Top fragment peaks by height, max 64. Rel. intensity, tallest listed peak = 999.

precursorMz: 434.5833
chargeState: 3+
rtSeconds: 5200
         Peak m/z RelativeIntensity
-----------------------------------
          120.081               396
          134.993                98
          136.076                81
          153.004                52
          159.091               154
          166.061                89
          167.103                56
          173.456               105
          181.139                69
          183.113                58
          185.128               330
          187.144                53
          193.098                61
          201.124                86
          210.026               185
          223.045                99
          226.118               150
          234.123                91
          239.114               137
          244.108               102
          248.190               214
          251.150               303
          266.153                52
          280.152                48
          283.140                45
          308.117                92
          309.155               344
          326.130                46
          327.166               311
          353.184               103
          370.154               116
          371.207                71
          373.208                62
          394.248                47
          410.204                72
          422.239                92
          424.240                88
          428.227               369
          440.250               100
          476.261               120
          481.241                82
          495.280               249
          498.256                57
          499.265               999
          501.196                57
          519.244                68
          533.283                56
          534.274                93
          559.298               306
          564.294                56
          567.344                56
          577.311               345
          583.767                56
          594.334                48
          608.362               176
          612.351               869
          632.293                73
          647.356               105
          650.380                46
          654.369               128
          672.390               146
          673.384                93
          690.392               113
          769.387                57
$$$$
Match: IHPQTIIAGWR[Label:13C(6)15N(4)]
Match probability: 99%
Modified residues: a heavy SILAC label on R11; Calculated mass: 1300.7280 Da; Source protein: T-complex protein 1 subunit beta (CCT2, P78371); Protein positions: 121-131; Observed mass: 1300.728 Da; Residues whose order the peaks leave open: I1-H2, P3-Q4
Interpreted peaks: {"159.091": "immonium W", "185.128": "y(1)", "226.118": "int. PQ", "244.108": "int. GW", "251.150": "b(2)", "280.152": "b(5)-H2O 2+", "309.155": "int. PQT-H2O", "327.166": "int. PQT", "371.207": "y(2)", "428.227": "y(3)", "440.250": "int. PQTI", "476.261": "b(4)", "499.265": "y(4)", "559.298": "b(5)-H2O", "577.311": "b(5)", "612.351": "y(5)", "672.390": "b(6)-H2O", "690.392": "b(6)"}

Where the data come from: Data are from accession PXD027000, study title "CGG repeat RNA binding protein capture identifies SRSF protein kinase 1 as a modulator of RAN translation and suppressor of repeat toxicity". The sample was obtained from Homo sapiens. Triplex SILAC HEK293T, PP7-tagged RNA baits captured with PCP-3xFLAG on M2 FLAG beads; on-bead DTT reduction and trypsin digestion; 50 cm PepMap C18 nano-LC, 180 min gradient; Orbitrap Fusion. The sample was digested using trypsin. Instrument: Orbitrap Fusion (fragmentation by HCD).